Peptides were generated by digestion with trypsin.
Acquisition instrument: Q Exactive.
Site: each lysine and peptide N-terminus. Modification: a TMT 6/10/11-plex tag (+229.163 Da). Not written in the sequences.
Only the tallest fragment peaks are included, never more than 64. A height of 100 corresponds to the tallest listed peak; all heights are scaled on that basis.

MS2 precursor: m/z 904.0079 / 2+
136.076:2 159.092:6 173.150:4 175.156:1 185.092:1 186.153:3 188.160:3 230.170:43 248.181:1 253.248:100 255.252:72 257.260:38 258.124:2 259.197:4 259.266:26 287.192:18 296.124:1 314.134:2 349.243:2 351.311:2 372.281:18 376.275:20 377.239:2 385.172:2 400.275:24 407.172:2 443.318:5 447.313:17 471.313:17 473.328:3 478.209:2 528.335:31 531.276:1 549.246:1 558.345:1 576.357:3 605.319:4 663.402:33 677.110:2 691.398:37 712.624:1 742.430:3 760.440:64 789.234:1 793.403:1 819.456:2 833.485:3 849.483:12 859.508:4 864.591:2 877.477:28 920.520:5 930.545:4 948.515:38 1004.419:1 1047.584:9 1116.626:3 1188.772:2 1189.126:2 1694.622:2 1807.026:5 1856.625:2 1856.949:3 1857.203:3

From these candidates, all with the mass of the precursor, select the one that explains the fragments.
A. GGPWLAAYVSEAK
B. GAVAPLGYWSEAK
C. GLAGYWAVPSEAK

Choose C, GLAGYWAVPSEAK. Series b and y, matched ions: 4 for A, 6 for B and 15 for C.

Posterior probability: 99%
Assigned peaks: 136.08: Imm-Y | 159.09: Imm-W | 185.09: internal-PS | 230.17: whole tag | 258.12: internal-WA | 259.20: a1 | 287.19: b1 | 296.12: internal-PSE-H2O | 314.13: internal-PSE | 372.28: a2 | 376.28: y1 | 385.17: internal-PSEA | 400.28: b2 | 407.17: internal-GYW | 443.32: a3 | 447.31: y2 | 471.31: b3 | 478.21: internal-AGYW | 528.34: b4 | 558.35: y3-H2O | 576.36: y3 | 663.40: a5 | 691.40: b5 | 742.43: y5-H2O | 760.44: y5 | 849.48: a6 | 859.51: y6 | 877.48: b6 | 920.52: a7 | 930.55: y7 | 948.52: b7 | 1047.58: b8 | 1116.63: y8 | 1807.03: prec